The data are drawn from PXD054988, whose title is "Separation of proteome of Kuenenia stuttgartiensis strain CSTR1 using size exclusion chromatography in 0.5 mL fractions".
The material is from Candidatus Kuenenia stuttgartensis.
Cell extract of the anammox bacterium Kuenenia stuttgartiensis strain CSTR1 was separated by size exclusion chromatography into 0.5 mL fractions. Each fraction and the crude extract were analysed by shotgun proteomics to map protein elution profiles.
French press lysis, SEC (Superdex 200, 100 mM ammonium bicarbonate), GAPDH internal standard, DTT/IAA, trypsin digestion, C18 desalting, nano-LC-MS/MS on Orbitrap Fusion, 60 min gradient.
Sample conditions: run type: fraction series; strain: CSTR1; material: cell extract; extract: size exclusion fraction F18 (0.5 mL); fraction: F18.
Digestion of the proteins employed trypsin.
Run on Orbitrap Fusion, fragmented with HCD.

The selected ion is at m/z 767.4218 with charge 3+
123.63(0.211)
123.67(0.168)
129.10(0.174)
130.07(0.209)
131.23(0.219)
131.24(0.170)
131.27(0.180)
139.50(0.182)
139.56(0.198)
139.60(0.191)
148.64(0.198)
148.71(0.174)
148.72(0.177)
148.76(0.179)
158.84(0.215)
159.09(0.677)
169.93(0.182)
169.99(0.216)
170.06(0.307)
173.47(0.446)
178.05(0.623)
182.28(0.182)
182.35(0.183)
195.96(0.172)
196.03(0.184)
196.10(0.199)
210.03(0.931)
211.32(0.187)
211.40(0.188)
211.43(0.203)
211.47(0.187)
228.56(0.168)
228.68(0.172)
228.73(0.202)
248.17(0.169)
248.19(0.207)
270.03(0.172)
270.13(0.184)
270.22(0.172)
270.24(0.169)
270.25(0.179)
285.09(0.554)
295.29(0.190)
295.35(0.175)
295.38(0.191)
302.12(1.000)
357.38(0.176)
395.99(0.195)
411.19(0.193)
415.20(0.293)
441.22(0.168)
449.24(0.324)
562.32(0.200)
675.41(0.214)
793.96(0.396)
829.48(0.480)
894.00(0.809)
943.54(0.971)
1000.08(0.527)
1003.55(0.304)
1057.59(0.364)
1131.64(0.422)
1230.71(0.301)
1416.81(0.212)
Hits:
- WDIVEAGLSVVKNDVLINSTK (99%)
PTMs: none | Formula: C103H170N26O33 | Monoisotopic mass: 2299.2424 Da | Precursor mass error: +0.5 ppm | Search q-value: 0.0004
Assignments:
449.24	y4+
562.32	y5+
675.41	y6+
1003.55	y9+
1131.64	y10+
1230.71	y11+
1416.81	y13+
793.96	y15++
829.48	y16++
894.00	y17++
943.54	y18++
1000.08	y19++
1057.59	y20++
302.12	b2+
415.20	b3+
129.10	y1-H2O+
159.09	imm W